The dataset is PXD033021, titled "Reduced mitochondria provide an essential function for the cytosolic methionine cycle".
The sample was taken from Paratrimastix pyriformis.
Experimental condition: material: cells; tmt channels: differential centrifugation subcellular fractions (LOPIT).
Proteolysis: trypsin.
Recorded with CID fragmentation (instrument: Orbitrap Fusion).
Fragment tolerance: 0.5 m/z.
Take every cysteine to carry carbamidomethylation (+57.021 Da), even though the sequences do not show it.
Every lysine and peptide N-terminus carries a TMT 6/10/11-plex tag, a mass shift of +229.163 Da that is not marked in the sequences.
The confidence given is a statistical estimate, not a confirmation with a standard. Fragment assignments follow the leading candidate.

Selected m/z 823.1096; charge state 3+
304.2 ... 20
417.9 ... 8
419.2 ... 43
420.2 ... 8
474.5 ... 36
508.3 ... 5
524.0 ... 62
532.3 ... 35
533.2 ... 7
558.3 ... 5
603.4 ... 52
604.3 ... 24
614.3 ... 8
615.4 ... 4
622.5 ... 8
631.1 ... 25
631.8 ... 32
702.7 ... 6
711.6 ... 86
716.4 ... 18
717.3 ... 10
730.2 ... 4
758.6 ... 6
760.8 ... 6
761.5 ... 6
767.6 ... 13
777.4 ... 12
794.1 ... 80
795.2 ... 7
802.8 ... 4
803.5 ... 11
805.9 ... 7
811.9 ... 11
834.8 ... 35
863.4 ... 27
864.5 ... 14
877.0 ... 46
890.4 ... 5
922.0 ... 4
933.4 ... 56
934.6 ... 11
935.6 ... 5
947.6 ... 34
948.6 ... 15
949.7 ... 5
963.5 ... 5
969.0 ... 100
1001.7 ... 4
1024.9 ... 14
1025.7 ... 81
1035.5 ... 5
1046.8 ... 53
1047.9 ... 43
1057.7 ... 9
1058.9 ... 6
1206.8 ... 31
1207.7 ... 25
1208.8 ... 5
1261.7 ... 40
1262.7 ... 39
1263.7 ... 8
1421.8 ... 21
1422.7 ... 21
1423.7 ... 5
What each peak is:
304.2  y(2)
417.9  b(6)++
419.2  y(3)
420.2  y(3) isotope
532.3  y(4)
533.2  y(4) isotope
603.4  y(5)
604.3  y(5) isotope
614.3  b(4)
615.4  b(4) isotope
622.5  y(11)-H2O++
631.8  y(11)++
711.6  y(12)++
716.4  y(6)
717.3  y(6) isotope
758.6  b(12)-H2O++
760.8  y(13)++
767.6  b(12)++
777.4  b(5)
794.1  b(13)-H2O++
863.4  y(7)
864.5  y(7) isotope
933.4  b(15)++
947.6  b(7)
948.6  b(7) isotope
969.0  b(16)++
1024.9  b(17)++
1035.5  y(9)
1046.8  b(8)
1047.9  b(8) isotope
1206.8  b(9)
1207.7  b(9) isotope
1261.7  y(11)
1262.7  y(11) isotope
1421.8  y(12)
1422.7  y(12) isotope
Top hit: LSLAYGLVCPETAFLAIDER, 99%
Modified residues: only the fixed ones | Elemental formula: C109[13C]4H180N25[15N]O33S | Mass error: +1.6 ppm | Share of listed intensity explained: 71% | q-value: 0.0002 | From protein: Vault protein inter-alpha-trypsin domain (PAPYR_5583, A0ABQ8ULP1) | Residues: 512-531 | Taxon: Paratrimastix pyriformis | Measured neutral mass: 2466.307 Da | Order not fixed by the main ion series: L1-A4, P10-E11, E19-R20